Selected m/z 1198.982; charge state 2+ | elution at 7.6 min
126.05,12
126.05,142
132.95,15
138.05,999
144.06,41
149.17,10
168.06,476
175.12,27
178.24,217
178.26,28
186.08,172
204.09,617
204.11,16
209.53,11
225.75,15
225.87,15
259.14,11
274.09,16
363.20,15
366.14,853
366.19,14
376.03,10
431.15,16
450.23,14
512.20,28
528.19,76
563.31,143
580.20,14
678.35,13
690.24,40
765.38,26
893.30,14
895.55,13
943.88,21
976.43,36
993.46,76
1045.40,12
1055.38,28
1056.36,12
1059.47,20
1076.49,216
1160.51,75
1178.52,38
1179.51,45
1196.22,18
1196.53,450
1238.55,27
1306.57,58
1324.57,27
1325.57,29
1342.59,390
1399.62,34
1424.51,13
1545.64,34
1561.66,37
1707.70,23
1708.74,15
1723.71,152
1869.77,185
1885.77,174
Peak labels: 175.12 -> y1, 363.20 -> y3, 450.23 -> y4, 563.31 -> y5, 678.35 -> y6, 765.38 -> y7, 431.15 -> b4, 259.14 -> y2-NH3, 138.05 -> ox HexNAc fragment, 144.06 -> ox HexNAc fragment, 168.06 -> ox HexNAc-2H2O, 186.08 -> ox HexNAc-H2O, 204.09 -> ox HexNAc, 366.14 -> ox HexHexNAc, 512.20 -> ox HexHexNAcFuc, 528.19 -> ox Hex2HexNAc, 993.46 -> Y0, 1196.53 -> Y1, 1342.59 -> Y1+Fuc, 1399.62 -> Y2, 1561.66 -> Y3, 1723.71 -> Y4, 1885.77 -> Y5
Possible identities:
- N[Glycan:HexNAc3Hex4Fuc1]NSDISSTR [probable]
Modifications: an N-glycan of composition HexNAc3Hex4Fuc1 on N1; Monoisotopic mass: 2395.9596 Da; Share of listed intensity explained: 76%; Backbone bonds with an ion: 6 of 8; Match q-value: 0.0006; Protein: Immunoglobulin heavy constant mu (IGHM, P01871); Location: 46-54; Neutral mass: 2395.949 Da; Order not shown by the fragments: S7-T8

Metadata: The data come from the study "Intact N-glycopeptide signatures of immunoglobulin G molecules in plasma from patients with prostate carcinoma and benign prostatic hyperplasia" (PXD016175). The analysed material came from Homo sapiens. The study asks whether site-specific intact N-glycopeptide profiles of plasma immunoglobulin G can tell prostate carcinoma apart from benign prostatic hyperplasia before surgery. Purified plasma IgG from patients in each group was digested, enriched for glycopeptides and analysed by label-free LC-MS/MS, giving subclass- and site-specific quantification. Plasma IgG purified, digested by FASP (DTT reduction, IAA alkylation, trypsin), intact N-glycopeptides enriched with HILIC, label-free LC-MS/MS on Orbitrap Fusion Lumos (52 min gradient); pGlyco 2.0 and MaxQuant analysis. Experimental condition: material: blood plasma, purified IgG; clinical group: prostate carcinoma; extract: HILIC N-glycopeptide enrichment. The proteins were cleaved with trypsin. The peptide ions were fragmented by HCD; the mass spectrometer was Orbitrap Fusion Lumos.